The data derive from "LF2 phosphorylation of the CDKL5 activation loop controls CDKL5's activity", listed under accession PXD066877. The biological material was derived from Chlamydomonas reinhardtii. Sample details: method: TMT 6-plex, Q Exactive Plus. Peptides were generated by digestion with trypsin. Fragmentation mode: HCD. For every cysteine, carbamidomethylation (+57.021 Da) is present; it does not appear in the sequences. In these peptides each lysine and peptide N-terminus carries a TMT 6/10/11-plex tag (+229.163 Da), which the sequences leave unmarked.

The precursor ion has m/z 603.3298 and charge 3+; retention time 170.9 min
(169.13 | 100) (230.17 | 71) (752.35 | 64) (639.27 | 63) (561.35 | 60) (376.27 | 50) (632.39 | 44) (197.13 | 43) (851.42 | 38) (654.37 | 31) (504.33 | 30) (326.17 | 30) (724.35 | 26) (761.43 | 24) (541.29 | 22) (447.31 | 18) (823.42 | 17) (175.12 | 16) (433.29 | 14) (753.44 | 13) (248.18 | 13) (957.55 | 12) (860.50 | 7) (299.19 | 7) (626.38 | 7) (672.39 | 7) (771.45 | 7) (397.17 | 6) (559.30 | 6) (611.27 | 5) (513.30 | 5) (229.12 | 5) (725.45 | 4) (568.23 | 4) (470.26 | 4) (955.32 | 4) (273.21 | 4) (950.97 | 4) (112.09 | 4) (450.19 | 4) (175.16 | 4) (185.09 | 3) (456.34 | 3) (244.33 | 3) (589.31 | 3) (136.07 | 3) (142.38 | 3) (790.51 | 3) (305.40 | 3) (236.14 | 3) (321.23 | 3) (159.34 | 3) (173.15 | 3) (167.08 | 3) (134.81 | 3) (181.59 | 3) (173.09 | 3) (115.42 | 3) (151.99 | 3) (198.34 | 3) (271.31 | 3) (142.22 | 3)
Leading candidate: S[+79.9663]GGGALVPVEAGGAK (0.99)
Modified residues: phosphorylation on S1 | Formula: C70[13C]8H133N18[15N]2O26P | Calculated mass: 1806.9647 Da | Precursor error: +1.6 ppm | Bonds covered: 12 of 14 | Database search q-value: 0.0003 | Neutral mass: 1806.968 Da | Order not fixed by the main ion series: none
Ions assigned: {"169.13": "VP-CO internal", "197.13": "VP internal", "229.12": "VE internal", "230.17": "tag ion", "326.17": "PVE internal", "376.27": "y1", "397.17": "b1", "447.31": "y2", "470.26": "b4-H3PO4", "504.33": "y3", "541.29": "b5-H3PO4", "561.35": "y4", "568.23": "b4", "611.27": "a5", "632.39": "y5", "639.27": "b5", "654.37": "b6-H3PO4", "724.35": "a6", "752.35": "b6", "753.44": "b7-H3PO4", "761.43": "y6", "823.42": "a7", "851.42": "b7", "860.50": "y7", "957.55": "y8"}